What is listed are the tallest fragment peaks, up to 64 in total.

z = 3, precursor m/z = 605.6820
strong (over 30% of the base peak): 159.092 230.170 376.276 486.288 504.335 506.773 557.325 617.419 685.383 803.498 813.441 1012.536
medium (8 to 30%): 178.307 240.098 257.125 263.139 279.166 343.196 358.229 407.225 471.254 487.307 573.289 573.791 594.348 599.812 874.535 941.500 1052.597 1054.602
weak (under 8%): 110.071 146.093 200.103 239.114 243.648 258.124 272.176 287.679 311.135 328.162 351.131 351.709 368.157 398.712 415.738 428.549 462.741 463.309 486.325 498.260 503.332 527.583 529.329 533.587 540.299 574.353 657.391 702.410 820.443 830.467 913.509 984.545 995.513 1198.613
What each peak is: [(376.276, "y1"), (504.335, "y2"), (617.419, "y3"), (803.498, "y4"), (874.535, "y5"), (358.229, "b1"), (486.288, "b2"), (557.325, "b3"), (685.383, "b4"), (813.441, "b5"), (941.500, "b6"), (1012.536, "b7"), (1198.613, "b8"), (486.325, "y2-H2O"), (487.307, "y2-NH3"), (540.299, "b3-NH3"), (995.513, "b7-NH3"), (529.329, "a3"), (657.391, "a4"), (913.509, "a6"), (984.545, "a7"), (200.103, "internal QA"), (257.125, "internal QQ"), (258.124, "internal AW"), (328.162, "internal QAQ"), (159.092, "W immonium"), (230.170, "cleaved tag")]
Plausible peptides:
  [TMT6plex]-QQAQQQAWLQK[TMT6plex] (0.99)
Mods: a TMT 6/10/11-plex tag on the N-terminus and a TMT 6/10/11-plex tag on K11 | Chemical formula: C75[13C]8H133N21[15N]2O22 | Monoisotopic mass: 1814.0205 Da | Explained intensity: 69% | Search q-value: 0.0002 | Order not fixed by the main ion series: none

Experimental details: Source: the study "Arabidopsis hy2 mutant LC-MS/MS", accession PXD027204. The sample was obtained from Arabidopsis thaliana. Experimental condition: strain: Col-4; material: seedlings; genotype: wild type; medium: half-strength Murashige and Skoog, 1% sucrose, agar; fraction: 5. Protein cleavage by trypsin. MS instrument: Orbitrap Fusion Lumos | fragmentation: HCD.